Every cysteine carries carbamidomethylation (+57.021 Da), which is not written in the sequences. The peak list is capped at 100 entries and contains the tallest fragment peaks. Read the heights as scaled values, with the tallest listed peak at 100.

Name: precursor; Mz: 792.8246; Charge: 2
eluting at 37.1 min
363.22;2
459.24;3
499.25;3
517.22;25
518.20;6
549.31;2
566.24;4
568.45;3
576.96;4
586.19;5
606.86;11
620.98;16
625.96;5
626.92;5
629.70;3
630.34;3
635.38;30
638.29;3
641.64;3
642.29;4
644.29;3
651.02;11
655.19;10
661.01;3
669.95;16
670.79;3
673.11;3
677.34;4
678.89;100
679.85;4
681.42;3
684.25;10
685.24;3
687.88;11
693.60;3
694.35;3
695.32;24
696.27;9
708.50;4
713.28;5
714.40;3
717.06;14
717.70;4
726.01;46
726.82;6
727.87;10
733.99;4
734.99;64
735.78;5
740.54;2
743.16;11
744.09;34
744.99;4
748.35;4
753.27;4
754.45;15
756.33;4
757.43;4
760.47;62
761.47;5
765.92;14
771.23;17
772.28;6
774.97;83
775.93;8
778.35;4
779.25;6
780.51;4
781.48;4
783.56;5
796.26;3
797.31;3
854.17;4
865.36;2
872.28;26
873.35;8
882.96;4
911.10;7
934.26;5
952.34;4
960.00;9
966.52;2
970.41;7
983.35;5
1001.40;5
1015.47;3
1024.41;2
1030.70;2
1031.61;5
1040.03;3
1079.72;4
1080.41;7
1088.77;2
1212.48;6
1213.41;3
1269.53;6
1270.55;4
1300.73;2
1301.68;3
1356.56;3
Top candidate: EVSGPNETSS[Phospho]PGSEK, highly likely, 95%
Modified residues: phosphorylation on S10
Chemical formula: C60H98N17O31P
Error: -0.4 ppm
Cleavages seen: 9 of 14
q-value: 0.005
Source protein: SRC kinase signaling inhibitor 1 (Srcin1, Q9QWI6)
Location: 1213-1227
Organism: Mus musculus
Measured neutral mass: 1583.635 Da
Residues whose order the peaks leave open: E1-V2, P5-N6, P11-G12, S13-K15
Identified fragments: 363.22 is y(3), 499.25 is y(5)-H2O, 517.22 is y(5), 518.20 is y(5) iso1, 566.24 is b(6)-H2O, 606.86 is y(11) 2+, 635.38 is y(12) 2+, 669.95 is y(13)-H2O 2+, 678.89 is y(13) 2+, 684.25 is y(6), 695.32 is b(7)-H2O, 713.28 is b(7), 714.40 is b(7) iso1, 744.09 is precursor-H3PO4 2+, 753.27 is y(7)-H2O, 771.23 is y(7), 772.28 is y(7) iso1, 796.26 is b(8)-H2O, 872.28 is y(8), 873.35 is y(8) iso1, 970.41 is b(10)-H3PO4, 983.35 is y(9)-H2O, 1001.40 is y(9), 1212.48 is y(11), 1213.41 is y(11) iso1, 1269.53 is y(12), 1270.55 is y(12) iso1, 1356.56 is y(13)

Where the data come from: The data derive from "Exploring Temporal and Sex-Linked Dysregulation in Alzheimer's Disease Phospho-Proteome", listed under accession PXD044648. The sample was taken from Mus musculus. The sample: material: hippocampus; time: 9 months of age; extract: TiO2-enriched phosphopeptides. The peptides result from digestion with trypsin. Instrument = LTQ Orbitrap Elite; fragmentation = CID. Low-resolution MS/MS; allow 0.5 m/z on fragment masses.